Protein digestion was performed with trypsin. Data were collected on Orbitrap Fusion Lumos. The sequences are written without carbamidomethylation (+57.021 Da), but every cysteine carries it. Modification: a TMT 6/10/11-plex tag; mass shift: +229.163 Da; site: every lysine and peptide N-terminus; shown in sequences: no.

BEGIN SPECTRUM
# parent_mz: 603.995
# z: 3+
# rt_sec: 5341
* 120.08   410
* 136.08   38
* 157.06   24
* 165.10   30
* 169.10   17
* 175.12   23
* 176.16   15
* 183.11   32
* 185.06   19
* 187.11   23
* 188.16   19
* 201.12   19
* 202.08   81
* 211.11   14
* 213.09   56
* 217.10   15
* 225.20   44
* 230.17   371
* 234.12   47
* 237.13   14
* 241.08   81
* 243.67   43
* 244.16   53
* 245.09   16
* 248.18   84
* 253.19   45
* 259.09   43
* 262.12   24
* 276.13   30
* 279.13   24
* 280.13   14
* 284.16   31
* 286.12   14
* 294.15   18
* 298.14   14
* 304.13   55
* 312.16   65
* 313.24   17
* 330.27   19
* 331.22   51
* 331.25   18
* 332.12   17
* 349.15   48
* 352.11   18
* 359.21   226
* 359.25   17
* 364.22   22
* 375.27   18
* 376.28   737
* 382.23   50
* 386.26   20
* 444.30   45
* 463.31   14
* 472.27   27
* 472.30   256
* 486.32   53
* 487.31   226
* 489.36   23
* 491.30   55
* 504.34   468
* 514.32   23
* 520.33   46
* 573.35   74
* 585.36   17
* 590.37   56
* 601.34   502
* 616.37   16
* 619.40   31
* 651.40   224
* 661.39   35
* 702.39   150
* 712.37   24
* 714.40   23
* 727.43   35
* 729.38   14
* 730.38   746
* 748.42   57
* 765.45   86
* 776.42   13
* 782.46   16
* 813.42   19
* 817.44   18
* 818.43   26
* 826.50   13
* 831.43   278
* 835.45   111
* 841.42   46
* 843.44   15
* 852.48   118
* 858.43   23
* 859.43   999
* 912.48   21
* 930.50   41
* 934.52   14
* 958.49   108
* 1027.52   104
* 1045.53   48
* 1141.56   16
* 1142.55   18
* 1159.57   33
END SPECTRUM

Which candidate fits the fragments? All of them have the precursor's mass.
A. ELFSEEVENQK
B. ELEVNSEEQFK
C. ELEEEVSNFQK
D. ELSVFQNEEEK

Choice C (ELEEEVSNFQK).

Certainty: confident
Identified fragments:
- F immonium, 120.08
- internal-VS-H2O, 169.10
- internal-VS, 187.11
- internal-SN, 202.08
- tag ion, 230.17
- internal-NF-CO, 234.12
- internal-EE-H2O, 241.08
- y2-NH3++, 244.16
- internal-EE, 259.09
- internal-NF, 262.12
- internal-FQ, 276.13
- a1, 331.22
- internal-SNF, 349.15
- b1, 359.21
- y1-NH3, 359.25
- y1, 376.28
- a2, 444.30
- b2, 472.30
- y2-H2O, 486.32
- y2-NH3, 487.31
- y2, 504.34
- a3, 573.35
- b3, 601.34
- y3, 651.40
- a4, 702.39
- b4-H2O, 712.37
- b4, 730.38
- y4-NH3, 748.42
- y4, 765.45
- a5, 831.43
- y5-NH3, 835.45
- b5-H2O, 841.42
- y5, 852.48
- b5, 859.43
- a6, 930.50
- y6-NH3, 934.52
- b6, 958.49
- b7-H2O, 1027.52
- b7, 1045.53
- b8-H2O, 1141.56
- b8-NH3, 1142.55
- b8, 1159.57